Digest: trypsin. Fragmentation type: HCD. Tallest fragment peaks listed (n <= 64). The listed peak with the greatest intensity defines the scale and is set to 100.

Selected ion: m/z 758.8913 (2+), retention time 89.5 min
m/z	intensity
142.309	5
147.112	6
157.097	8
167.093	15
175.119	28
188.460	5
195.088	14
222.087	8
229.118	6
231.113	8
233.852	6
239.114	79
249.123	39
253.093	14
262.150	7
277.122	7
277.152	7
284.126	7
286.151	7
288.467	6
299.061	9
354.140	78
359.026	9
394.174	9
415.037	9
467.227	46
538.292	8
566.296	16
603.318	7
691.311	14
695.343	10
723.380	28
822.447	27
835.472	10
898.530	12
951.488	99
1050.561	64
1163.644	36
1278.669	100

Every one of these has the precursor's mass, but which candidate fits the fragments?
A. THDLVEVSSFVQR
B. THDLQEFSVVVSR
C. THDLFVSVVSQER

Chosen: A (THDLVEVSSFVQR). b and y ions with a match: 12 for A, 8 for B and 7 for C.

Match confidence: 0.99
Marked peaks: y1 (175.119); y6 (723.380); y7 (822.447); y8 (951.488); y9 (1050.561); y10 (1163.644); y11 (1278.669); b2 (239.114); b3 (354.140); b4 (467.227); b5 (566.296); b6 (695.343); y2-NH3 (286.151); DL internal (229.118); HD internal (253.093)